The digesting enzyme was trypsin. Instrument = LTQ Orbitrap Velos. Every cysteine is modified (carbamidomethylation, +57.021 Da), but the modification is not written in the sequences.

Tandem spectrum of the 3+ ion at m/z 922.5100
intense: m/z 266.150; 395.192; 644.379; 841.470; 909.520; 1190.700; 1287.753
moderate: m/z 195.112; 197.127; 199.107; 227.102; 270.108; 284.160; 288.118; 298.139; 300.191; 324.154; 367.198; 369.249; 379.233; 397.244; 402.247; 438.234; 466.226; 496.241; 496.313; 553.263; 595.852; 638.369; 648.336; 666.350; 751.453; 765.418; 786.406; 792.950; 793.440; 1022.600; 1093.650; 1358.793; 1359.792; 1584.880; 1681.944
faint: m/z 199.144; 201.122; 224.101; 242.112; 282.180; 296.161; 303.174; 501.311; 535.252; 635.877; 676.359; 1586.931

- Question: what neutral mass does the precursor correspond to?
  (m/z − 1.00728) × 3 = 2764.508 Da.

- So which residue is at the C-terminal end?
  Arginine (R).

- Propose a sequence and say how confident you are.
  EGTPVSIVVTTPPEAPPALGTLHVVQR
Estimated probability: 99%
Competing matches: none found

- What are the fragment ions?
  y2 303.17
y3 402.25
y4 501.31
y5 638.37
y6 751.45
y8 909.52
y9 1022.60
y10 1093.65
y11 1190.70
y11²⁺ 595.85
y12 1287.75
y12²⁺ 644.38
y13 1358.79
y15 1584.88
y15²⁺ 792.95
y16 1681.94
y16²⁺ 841.47
b3 288.12
y12-NH3²⁺ 635.88
b3-H2O 270.11
b5-H2O 466.23
b6-H2O 553.26
b7-H2O 666.35
b8-H2O 765.42
internal-PP 195.11
internal-PV 197.13
internal-TP 199.11
internal-VV 199.14
internal-SI 201.12
internal-PE 227.10
internal-APP 266.15
internal-PAL 282.18
internal-PVS 284.16
internal-TPP 296.16
internal-PEA 298.14
internal-VSI 300.19
internal-PPE 324.15
internal-PPAL 379.23
internal-PPEA 395.19
internal-PVSI 397.24
internal-PVSIV 496.31
y13 M+1 1359.79

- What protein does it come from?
  Collagen alpha-1(VII) chain (COL7A1, Q02388), residues 852 to 878.

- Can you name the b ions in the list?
  b3.